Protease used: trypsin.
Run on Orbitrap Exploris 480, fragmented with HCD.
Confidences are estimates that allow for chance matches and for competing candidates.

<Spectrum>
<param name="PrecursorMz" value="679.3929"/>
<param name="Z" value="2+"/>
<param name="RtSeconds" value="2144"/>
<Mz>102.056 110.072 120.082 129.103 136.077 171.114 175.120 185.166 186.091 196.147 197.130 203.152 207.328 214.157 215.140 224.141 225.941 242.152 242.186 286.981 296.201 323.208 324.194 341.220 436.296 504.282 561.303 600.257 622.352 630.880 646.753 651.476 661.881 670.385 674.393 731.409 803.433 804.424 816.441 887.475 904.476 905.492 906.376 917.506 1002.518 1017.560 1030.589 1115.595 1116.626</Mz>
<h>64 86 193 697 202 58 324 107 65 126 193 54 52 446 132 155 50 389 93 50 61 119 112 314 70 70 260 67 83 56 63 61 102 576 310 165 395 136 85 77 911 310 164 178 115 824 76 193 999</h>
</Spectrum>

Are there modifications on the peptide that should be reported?
No.

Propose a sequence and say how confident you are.
QLVLTELSEAVR (99%)

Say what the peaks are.
175.120 [y1]; 561.303 [y5]; 674.393 [y6]; 803.433 [y7]; 904.476 [y8]; 1017.560 [y9]; 1116.626 [y10]; 242.152 [b2]; 341.220 [b3]; 224.141 [b2-18]; 323.208 [b3-18]; 324.194 [b3-17]; 436.296 [b4-18]; 214.157 [a2]; 670.385 [parent-18^2]; 171.114 [internal AV]; 197.130 [internal LT-18]; 215.140 [internal LT]; 102.056 [immonium E]
Apparently also in the isolation window: NHFASYGEVLSVNLITDR, 3+, precursor 679.02. Ions: 504.282 [y4]; 731.409 [y6]; 906.376 [b8]; 917.506 [y8]; 1030.589 [y9]